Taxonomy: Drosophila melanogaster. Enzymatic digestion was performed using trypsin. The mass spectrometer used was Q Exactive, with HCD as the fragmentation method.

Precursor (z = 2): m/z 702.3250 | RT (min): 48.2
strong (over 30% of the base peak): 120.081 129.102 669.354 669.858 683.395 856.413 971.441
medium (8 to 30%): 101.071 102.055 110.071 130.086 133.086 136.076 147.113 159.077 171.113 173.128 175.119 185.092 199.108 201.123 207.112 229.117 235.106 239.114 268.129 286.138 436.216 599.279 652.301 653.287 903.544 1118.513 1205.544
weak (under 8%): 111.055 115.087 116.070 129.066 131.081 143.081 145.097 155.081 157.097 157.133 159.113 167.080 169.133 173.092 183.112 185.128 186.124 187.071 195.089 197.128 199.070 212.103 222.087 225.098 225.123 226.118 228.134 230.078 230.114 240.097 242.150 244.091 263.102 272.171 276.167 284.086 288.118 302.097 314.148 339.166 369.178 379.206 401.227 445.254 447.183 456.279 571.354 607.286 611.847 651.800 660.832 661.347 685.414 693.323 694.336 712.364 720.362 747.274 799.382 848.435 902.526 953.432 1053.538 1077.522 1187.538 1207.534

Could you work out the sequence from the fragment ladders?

The neutral mass calculated from the precursor m/z 702.3250 and charge 2+ is 1402.635 Da.

We read the y series from the C-terminus, starting from water plus a proton (19.018):
y1 175.119: +156.101 = R
y ion 436.216: +261.097 = a gap that fits F + N, or M(+15.99) + N (order open)
y ion 599.279: +163.063 = Y
y ion 712.364: +113.085 = L/I
y ion 799.382: +87.018 = S
y ion 856.413: +57.031 = G
y ion 971.441: +115.028 = a mass that would fit D
y ion 1118.513: +147.072 = F
y ion 1205.544: +87.031 = S
What is left from the last y ion to MH+: 198.10 = a gap that fits P + T (order open)

Series: b; read from: N-terminus; start: a proton (1.007):
b2 199.108: +198.101 = a gap that fits P + T (order open)
b3 286.138: +87.030 = S

So far the sequence reads [198.101]SF[115.028]GSLY[261.097]R, with masses in place of the unread parts. L = Leu or Ile.

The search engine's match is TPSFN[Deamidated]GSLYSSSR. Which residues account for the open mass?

198.101 = TP (calculated 198.100)
115.028 = N[Deamidated] (calculated 115.027)
261.097 = SSS (calculated 261.096)
Its calculated mass is 1402.636 Da, and the precursor gives 1402.635.

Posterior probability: 0.99
Assignments: y_9 = 971.441; Imm-F = 120.081; y_8 = 856.413; b_2 = 199.108; y_1 = 175.119; a_2 = 171.113; Imm-Y = 136.076; y_11 = 1205.544; y_10 = 1118.513; b_3-H2O = 268.129; b_3 = 286.138; y_5 = 599.279; y_4 = 436.216; y_12++ M+1 = 652.301; y_12++ = 651.800; y_7 = 799.382; y_11-H2O = 1187.538; y_6 = 712.364; precursor-H2O++ = 693.323; y_9-H2O = 953.432